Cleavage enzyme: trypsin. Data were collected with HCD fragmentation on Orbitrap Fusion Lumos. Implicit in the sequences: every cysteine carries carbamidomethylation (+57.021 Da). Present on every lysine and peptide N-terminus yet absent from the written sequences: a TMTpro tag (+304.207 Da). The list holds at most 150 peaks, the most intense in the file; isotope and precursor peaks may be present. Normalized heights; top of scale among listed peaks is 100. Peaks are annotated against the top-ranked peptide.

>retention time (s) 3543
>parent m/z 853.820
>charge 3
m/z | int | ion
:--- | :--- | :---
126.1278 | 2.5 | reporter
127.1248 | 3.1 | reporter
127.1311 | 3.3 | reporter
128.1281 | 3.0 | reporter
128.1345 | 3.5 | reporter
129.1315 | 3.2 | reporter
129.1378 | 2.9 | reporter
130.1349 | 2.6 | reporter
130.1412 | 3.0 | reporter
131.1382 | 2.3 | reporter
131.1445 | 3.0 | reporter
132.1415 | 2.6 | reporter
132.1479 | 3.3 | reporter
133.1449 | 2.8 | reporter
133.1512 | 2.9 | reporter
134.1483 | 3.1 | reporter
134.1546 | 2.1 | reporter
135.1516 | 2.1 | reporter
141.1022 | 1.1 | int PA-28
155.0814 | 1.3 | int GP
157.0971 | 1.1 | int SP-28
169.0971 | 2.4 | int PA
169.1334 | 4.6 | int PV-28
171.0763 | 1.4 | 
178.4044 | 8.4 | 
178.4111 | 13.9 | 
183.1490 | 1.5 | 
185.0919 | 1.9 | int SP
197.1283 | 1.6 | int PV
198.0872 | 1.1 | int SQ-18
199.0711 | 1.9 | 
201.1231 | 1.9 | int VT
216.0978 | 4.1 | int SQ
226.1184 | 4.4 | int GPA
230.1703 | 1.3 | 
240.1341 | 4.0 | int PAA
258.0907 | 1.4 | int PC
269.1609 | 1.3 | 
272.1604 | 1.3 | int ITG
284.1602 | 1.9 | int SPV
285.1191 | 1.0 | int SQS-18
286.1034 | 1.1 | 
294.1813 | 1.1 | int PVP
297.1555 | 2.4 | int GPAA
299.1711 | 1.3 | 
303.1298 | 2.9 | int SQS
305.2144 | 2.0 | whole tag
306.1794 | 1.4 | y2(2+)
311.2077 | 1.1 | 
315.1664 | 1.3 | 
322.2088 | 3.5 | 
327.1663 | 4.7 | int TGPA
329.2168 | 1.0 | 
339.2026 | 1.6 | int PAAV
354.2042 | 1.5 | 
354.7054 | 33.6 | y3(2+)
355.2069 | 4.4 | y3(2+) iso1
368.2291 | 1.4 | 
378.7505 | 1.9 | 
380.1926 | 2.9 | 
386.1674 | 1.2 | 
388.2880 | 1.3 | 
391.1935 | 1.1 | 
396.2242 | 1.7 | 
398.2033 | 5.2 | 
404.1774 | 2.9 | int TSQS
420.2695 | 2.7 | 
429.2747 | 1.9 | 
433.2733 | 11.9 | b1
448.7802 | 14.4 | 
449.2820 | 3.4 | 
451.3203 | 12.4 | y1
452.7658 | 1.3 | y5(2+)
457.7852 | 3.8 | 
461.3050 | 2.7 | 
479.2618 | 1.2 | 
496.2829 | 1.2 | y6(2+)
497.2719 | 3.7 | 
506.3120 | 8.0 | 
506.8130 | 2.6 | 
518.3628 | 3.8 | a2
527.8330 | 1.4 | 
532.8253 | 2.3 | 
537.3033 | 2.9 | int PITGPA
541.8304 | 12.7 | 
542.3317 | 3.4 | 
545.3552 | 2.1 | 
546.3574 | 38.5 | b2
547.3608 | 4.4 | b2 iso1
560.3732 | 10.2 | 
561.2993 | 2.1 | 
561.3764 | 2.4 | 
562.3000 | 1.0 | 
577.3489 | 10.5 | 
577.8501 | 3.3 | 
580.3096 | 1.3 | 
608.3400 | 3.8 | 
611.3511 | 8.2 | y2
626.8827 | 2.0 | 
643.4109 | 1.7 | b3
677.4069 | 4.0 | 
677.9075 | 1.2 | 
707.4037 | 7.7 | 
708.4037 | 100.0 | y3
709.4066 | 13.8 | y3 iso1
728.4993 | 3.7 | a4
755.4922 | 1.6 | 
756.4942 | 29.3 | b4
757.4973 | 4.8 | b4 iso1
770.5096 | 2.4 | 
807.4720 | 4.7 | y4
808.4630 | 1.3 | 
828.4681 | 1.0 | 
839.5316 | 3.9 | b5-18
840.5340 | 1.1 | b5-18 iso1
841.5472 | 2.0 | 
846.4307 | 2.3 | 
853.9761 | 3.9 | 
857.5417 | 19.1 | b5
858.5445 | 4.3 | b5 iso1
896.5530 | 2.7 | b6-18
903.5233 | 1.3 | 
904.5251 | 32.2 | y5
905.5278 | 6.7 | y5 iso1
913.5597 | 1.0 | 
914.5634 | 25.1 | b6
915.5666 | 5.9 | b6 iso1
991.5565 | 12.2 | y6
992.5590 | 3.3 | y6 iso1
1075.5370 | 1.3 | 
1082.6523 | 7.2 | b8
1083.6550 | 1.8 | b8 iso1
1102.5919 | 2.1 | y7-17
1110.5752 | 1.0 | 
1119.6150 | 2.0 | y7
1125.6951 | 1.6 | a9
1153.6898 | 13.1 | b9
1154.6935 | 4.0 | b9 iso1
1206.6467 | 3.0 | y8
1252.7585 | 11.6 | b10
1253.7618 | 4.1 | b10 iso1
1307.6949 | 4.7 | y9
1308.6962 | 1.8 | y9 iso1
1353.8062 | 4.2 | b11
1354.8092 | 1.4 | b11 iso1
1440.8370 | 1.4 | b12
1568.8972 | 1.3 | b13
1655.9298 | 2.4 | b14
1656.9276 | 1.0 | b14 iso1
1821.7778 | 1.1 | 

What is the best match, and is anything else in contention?
1) QIPITGPAAVTSQSPVPCK (confident)

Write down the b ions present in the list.
b1, b2, b3, b4, b5, b6, b8, b9, b10, b11, b12, b13 and b14.

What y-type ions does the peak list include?
y1, y2, y3, y4, y5, y6, y7, y8 and y9.